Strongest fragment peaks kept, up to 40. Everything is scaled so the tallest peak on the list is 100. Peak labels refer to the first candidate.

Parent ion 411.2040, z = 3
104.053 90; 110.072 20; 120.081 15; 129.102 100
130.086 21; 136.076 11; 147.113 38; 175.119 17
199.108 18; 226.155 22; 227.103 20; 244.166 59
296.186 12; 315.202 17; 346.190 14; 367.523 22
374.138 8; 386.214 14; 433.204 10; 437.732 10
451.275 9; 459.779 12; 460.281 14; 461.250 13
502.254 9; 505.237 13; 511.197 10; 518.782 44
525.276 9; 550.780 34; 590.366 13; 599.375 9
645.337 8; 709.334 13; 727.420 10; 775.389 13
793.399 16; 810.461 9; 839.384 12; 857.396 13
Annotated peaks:
  104.053 imm(M)
  110.072 imm(H)
  120.081 imm(F)
  129.102 y(1)-18
  130.086 y(1)-17
  147.113 y(1)
  199.108 int(PE-28)
  226.155 y(2)-18
  227.103 int(PE)
  244.166 y(2)
  315.202 y(3)
  367.523 y(9)^3
  374.138 int(PEM[Oxidation])
  437.732 y(7)^2
  502.254 y(8)^2
  511.197 int(PEM[Oxidation]H)
  518.782 y(9)-64^2
  550.780 y(9)^2
  590.366 y(5)
  727.420 y(6)
  810.461 y(7)-64
Proposed peptide: MPEM[Oxidation]HFKAPK (99%)
Chemical formula: C55H86N14O14S2 | Bonds covered: 8 of 9 | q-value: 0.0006 | From protein: Neuroblast differentiation-associated protein AHNAK (AHNAK, Q09666) | Order not fixed by the main ion series: F6-K7

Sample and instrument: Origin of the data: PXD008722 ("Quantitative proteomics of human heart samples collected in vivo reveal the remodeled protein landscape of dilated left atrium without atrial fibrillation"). The analysed material came from Homo sapiens. Recorded for this sample: material: right atrium biopsy; clinical group: mitral valve regurgitation; fraction: 7. Proteins were digested with trypsin. Instrument: Q Exactive; fragmentation: HCD.